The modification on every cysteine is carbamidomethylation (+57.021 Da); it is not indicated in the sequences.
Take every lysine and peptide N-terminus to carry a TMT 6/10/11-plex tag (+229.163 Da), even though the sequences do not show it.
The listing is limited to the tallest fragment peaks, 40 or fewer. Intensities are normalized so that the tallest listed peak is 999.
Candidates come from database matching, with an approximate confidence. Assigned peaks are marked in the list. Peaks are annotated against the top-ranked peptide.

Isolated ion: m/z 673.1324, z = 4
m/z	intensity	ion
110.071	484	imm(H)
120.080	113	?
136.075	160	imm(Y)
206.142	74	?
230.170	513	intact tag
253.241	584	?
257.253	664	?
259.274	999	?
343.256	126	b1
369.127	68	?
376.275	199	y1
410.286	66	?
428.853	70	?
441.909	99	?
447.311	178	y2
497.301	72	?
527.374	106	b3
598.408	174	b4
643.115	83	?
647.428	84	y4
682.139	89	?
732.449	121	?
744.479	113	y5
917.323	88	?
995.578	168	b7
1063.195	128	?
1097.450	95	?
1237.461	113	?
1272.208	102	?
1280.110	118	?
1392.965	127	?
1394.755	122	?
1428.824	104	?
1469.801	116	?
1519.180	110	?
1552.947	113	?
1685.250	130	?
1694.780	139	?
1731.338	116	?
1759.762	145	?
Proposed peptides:
1) LIAAPYHITHAGDQIDPSIAK, probable
Elemental formula: C117[13C]8H199N29[15N]2O34; Matched intensity: 32%; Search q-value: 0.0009; Stretches of unproven order: I2-A3, P5-H7, I8-D16, S18-I19

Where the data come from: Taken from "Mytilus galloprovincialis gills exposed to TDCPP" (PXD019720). This one is from Mytilus galloprovincialis. The sample: run type: fraction series; material: gills; mixed conditions: control, solvent control (acetone) and TDCPP 10 µg/L at 7 and 28 days; extract: high pH reversed-phase peptide fraction; fraction: fraction 7. Proteins were digested with trypsin. The spectra were recorded on LTQ Orbitrap Elite.